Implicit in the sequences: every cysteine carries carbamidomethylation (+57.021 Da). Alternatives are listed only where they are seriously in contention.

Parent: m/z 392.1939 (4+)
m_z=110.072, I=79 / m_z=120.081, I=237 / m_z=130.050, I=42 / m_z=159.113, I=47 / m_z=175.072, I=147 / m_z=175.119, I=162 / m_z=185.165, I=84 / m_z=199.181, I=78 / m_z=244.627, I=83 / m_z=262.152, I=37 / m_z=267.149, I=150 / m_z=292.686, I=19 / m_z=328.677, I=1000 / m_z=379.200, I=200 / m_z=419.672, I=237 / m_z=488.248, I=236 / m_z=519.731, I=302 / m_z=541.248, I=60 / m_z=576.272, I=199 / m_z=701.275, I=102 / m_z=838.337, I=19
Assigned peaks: 519.731 [y8++], 419.672 [y6++], 576.272 [y9++], 175.119 [y1], 175.072 [a2], 701.275 [y5], 110.072 [immonium H], 541.248 [y4], 838.337 [y6]
Sequences that fit:
1. DSVIISLHCHNDR | weak, 50%
2. DSVLISLHCHNDR | weak, 50%
Precursor neutral mass: 1564.746 Da

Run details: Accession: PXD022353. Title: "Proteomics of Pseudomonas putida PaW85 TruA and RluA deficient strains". Sample origin: Pseudomonas putida KT2440. The sample: strain: PaW85 (KT2440 isogenic); material: whole cells; genotype: truA deletion; medium: M9 glucose + casamino acids; time: mid-log phase. Enzyme: trypsin. Spectra from LTQ Orbitrap XL.